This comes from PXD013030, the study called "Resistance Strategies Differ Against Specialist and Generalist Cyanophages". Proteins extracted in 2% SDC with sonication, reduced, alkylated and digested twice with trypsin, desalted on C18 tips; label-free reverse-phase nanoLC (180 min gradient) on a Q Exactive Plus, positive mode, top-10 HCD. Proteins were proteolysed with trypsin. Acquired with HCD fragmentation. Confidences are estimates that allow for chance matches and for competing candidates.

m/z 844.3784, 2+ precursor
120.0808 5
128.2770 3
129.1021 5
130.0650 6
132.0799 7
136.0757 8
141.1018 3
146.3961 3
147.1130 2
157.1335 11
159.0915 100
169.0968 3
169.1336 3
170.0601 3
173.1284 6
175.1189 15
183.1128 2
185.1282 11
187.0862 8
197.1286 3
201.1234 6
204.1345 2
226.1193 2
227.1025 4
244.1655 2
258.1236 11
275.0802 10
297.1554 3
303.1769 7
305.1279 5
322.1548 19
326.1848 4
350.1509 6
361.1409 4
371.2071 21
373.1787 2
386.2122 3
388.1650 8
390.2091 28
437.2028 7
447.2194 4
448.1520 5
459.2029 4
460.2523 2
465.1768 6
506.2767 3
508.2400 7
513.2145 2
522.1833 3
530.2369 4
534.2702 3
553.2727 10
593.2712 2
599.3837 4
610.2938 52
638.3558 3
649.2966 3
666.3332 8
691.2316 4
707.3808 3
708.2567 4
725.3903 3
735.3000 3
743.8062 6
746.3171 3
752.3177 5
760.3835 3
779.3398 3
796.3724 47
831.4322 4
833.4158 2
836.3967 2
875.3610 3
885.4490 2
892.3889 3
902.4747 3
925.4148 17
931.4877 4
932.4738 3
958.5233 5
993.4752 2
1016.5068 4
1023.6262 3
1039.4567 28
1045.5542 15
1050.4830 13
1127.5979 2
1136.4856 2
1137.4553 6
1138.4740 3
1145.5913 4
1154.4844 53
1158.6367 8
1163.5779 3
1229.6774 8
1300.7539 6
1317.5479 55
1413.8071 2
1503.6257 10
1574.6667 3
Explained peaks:
| m/z | ion |
|---|---|
| 175.1189 | y1 +R |
| 303.1769 | y2 +Q |
| 390.2091 | y3 +S |
| 553.2727 | y4 +Y |
| 610.2938 | y5 +G |
| 796.3724 | y6 +W |
| 925.4148 | y7 +E |
| 1039.4567 | y8 +N |
| 1154.4844 | y9 +D |
| 1317.5479 | y10 +Y |
| 1503.6257 | y11 +W |
| 752.3177 | y11²⁺ |
| 1574.6667 | y12 +A |
| 185.1282 | b2 +LA |
| 371.2071 | b3 +W |
| 534.2702 | b4 +Y |
| 649.2966 | b5 +D |
| 892.3889 | b7 +NE |
| 373.1787 | y3-NH3 |
| 593.2712 | y5-NH3 |
| 779.3398 | y6-NH3 |
| 1137.4553 | y9-NH3 |
| 743.8062 | y11-NH3²⁺ |
| 746.3171 | b6-NH3 |
| 875.3610 | b7-NH3 |
| 157.1335 | a2 |
| 506.2767 | a4 |
| 258.1236 | AW internal |
| 322.1548 | WY-CO internal |
| 350.1509 | WY internal |
| 465.1768 | WYD internal |
| 522.1833 | YDNE internal |
| 136.0757 | immonium Y |
| 159.0915 | immonium W |
Top hit: LAWYDNEWGYSQR (99%)
Mods: none
Calculated mass: 1686.7427 Da
Precursor error: -0.3 ppm
Share of listed intensity explained: 66%
Backbone bonds with an ion: 12 of 12
Observed mass: 1686.742 Da
Specificity: one end was not made by the enzyme